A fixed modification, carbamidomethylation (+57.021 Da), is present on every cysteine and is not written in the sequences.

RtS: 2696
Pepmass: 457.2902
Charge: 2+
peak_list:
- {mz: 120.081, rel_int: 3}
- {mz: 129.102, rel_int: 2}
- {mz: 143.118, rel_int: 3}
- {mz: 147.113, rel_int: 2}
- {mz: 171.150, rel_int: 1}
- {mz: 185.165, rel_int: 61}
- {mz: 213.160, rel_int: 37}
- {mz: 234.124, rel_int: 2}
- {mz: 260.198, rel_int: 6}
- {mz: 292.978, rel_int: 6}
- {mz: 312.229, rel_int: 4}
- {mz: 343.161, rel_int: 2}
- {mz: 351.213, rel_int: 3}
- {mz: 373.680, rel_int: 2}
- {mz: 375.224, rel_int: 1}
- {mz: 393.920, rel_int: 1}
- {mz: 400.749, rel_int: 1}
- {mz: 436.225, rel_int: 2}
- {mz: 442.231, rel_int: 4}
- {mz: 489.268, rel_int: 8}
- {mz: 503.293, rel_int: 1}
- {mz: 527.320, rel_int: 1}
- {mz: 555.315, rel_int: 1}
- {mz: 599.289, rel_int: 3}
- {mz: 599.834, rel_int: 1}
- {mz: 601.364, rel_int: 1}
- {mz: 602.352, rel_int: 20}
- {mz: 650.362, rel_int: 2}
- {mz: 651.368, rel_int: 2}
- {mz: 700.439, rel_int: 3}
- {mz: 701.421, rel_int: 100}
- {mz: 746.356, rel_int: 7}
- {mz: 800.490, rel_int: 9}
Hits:
  LVVLNN(+0.98)LK - fairly confident, 95%
Modified residues: deamidation on N6; Chemical formula: C42H76N10O12; Theoretical neutral mass: 912.5644 Da; Mass error: +1.6 ppm; Explained intensity: 85%; Bonds covered: 7 of 7; Protein: Volume-regulated anion channel subunit LRRC8B (LRRC8B, Q6P9F7); Measured neutral mass: 912.566 Da; Order not shown by the fragments: none
Ion assignments:
701.421  y6
185.165  a2
213.160  b2
602.352  y5
800.490  y7
489.268  y4
260.198  y2
312.229  b3
442.231  int VLNN(+0.98)
351.213  y6 2+
343.161  int LNN(+0.98)
129.102  y1-H2O
147.113  y1
375.224  y3
400.749  y7 2+

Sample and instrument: Origin (species): Homo sapiens. Proteins were digested with trypsin. Peptides were fragmented with HCD.